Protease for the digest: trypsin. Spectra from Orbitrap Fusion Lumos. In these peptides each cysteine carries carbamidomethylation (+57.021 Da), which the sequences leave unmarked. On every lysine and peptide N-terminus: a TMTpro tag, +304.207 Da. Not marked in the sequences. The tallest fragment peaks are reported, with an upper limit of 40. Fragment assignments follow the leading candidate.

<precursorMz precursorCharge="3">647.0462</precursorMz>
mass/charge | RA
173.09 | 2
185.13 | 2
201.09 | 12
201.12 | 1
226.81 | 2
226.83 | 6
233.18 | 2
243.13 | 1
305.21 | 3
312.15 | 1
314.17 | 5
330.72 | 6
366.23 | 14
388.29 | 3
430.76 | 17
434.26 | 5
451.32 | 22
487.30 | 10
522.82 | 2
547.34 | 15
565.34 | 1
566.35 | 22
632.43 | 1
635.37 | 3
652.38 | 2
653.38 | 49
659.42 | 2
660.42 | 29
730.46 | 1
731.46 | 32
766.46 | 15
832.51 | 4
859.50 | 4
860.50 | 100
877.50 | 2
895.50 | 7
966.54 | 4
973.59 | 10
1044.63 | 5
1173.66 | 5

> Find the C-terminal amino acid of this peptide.
It is lysine (K).

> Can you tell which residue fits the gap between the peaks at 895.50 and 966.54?
The two peaks differ by 71.04; this matches alanine (A), residue mass 71.04.

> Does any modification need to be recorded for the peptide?
No modifications to list.

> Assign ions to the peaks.
173.09 (AE-CO internal), 185.13 (LA internal), 201.09 (AE internal), 201.12 (LS internal), 243.13 (EI internal), 305.21 (whole tag), 314.17 (LAE internal), 434.26 (b1), 451.32 (y1), 547.34 (b2), 566.35 (y2), 632.43 (a3), 635.37 (y3-H2O), 653.38 (y3), 660.42 (b3), 731.46 (b4), 766.46 (y4), 832.51 (a5), 860.50 (b5), 877.50 (y5-H2O), 895.50 (y5), 966.54 (y6), 973.59 (b6), 1044.63 (b7), 1173.66 (b8)

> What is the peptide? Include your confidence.
ELLAEIAELSDK (very strong)

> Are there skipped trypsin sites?
It has none.

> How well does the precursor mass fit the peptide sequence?
The calculated m/z comes out at 647.0463, for an error of -0.1 ppm.

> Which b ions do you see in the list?
b1, b2, b3, b4, b5, b6, b7 and b8.